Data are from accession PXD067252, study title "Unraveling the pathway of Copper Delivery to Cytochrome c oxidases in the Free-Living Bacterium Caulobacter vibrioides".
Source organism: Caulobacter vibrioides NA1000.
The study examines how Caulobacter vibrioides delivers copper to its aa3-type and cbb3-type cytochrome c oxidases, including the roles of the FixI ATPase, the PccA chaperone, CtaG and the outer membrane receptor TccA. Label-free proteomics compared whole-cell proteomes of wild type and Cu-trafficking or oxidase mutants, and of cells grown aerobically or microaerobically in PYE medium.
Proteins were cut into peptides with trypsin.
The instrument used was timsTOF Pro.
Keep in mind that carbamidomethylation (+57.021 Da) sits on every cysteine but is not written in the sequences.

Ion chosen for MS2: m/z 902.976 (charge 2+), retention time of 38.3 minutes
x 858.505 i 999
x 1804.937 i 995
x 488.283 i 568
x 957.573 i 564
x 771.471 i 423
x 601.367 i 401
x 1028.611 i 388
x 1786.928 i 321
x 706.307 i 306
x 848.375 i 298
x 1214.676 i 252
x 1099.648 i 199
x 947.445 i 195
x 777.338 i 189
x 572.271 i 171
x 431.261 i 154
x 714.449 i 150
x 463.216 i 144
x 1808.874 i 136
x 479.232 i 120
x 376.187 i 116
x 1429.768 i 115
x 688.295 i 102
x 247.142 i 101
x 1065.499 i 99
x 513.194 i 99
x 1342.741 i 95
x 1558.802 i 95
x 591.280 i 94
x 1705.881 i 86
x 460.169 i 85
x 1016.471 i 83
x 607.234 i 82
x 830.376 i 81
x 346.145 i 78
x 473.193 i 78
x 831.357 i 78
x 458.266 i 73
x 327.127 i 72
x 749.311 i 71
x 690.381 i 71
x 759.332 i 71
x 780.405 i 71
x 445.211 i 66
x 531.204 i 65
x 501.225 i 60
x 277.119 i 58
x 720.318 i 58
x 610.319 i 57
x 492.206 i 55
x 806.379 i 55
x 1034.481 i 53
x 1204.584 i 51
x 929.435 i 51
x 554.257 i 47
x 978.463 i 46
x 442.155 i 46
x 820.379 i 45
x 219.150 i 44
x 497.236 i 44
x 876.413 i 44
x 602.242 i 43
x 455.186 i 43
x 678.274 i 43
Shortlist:
- VFESQDAAVSGILGGQVK: 0.99
Modified residues: none; Chemical formula: C79H129N21O27; Monoisotopic mass: 1803.9367 Da; Matched intensity: 78%; Bond coverage: 14 of 17; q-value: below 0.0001; Observed mass: 1803.937 Da
Fragment assignments: 219.150 a2, 247.142 b2, 277.119 internal FE, 376.187 b3, 431.261 y4, 445.211 b4-H2O, 460.169 internal ESQD, 463.216 b4, 488.283 y5, 492.206 internal FESQ, 591.280 b5, 601.367 y6, 688.295 b6-H2O, 706.307 b6, 714.449 y7, 759.332 b7-H2O, 771.471 y8, 777.338 b7, 820.379 a8, 830.376 b8-H2O, 831.357 b8-NH3, 848.375 b8, 858.505 y9, 929.435 b9-H2O, 947.445 b9, 957.573 y10, 1016.471 b10-H2O, 1028.611 y11, 1034.481 b10, 1099.648 y12, 1204.584 b12, 1214.676 y13, 1342.741 y14, 1429.768 y15, 1558.802 y16, 1705.881 y17, 1804.937 precursor